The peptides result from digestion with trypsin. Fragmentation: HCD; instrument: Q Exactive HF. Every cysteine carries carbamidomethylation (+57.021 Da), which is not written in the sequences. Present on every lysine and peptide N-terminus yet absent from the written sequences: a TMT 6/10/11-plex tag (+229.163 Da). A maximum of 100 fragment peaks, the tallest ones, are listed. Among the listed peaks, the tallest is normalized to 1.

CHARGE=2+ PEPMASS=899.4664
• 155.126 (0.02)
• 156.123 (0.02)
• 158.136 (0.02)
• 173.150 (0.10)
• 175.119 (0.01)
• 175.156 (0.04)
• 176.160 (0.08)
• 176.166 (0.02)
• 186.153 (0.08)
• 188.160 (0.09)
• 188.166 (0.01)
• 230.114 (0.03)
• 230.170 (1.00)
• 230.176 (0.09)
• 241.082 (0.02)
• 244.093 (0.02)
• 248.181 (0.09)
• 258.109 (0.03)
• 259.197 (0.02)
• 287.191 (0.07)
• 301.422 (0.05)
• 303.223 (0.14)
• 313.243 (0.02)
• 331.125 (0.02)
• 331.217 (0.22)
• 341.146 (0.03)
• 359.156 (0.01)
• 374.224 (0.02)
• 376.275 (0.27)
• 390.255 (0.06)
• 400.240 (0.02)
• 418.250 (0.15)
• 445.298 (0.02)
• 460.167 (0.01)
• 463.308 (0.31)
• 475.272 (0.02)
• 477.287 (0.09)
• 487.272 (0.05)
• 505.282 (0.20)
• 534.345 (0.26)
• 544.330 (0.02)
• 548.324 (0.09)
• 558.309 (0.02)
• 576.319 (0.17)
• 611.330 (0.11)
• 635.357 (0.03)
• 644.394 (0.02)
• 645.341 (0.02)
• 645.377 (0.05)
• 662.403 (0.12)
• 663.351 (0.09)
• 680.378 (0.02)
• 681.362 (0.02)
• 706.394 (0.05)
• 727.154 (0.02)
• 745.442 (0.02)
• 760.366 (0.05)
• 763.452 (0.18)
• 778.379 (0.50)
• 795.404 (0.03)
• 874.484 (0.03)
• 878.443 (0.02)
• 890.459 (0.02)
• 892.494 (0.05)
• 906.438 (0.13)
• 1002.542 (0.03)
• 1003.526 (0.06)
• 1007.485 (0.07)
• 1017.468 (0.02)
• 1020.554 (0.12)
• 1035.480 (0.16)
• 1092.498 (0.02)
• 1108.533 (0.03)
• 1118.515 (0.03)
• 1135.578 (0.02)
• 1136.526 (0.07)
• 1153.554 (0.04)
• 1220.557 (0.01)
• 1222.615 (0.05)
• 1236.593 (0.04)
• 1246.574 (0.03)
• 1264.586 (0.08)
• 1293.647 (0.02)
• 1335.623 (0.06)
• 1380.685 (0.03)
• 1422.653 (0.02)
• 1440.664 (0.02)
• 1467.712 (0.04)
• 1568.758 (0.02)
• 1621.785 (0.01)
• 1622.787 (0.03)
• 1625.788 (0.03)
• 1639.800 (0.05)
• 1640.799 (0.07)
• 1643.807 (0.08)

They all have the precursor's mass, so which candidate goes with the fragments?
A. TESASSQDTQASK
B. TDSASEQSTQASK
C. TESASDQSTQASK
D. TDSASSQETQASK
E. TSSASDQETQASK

E, TSSASDQETQASK.

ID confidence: almost certain, 99%
Peak identities:
230.114 internal-TQ
230.170 cleaved tag
244.093 internal-DQ
258.109 internal-QE
303.223 a_1
331.125 internal-SDQ
331.217 b_1
341.146 internal-QET-H2O
359.156 internal-QET
376.275 y_1
390.255 a_2
400.240 b_2-H2O
418.250 b_2
445.298 y_2-H2O
460.167 internal-SDQE
463.308 y_2
477.287 a_3
487.272 b_3-H2O
505.282 b_3
534.345 y_3
548.324 a_4
558.309 b_4-H2O
576.319 b_4
635.357 a_5
644.394 y_4-H2O
645.341 b_5-H2O
645.377 y_4-NH3
662.403 y_4
663.351 b_5
745.442 y_5-H2O
760.366 b_6-H2O
763.452 y_5
778.379 b_6
874.484 y_6-H2O
878.443 a_7
890.459 precursor-H2O++
892.494 y_6
906.438 b_7
1002.542 y_7-H2O
1003.526 y_7-NH3
1007.485 a_8
1017.468 b_8-H2O
1020.554 y_7
1035.480 b_8
1108.533 a_9
1118.515 b_9-H2O
1135.578 y_8
1136.526 b_9
1222.615 y_9
1236.593 a_10
1246.574 b_10-H2O
1264.586 b_10
1293.647 y_10
1335.623 b_11
1380.685 y_11
1422.653 b_12
1467.712 y_12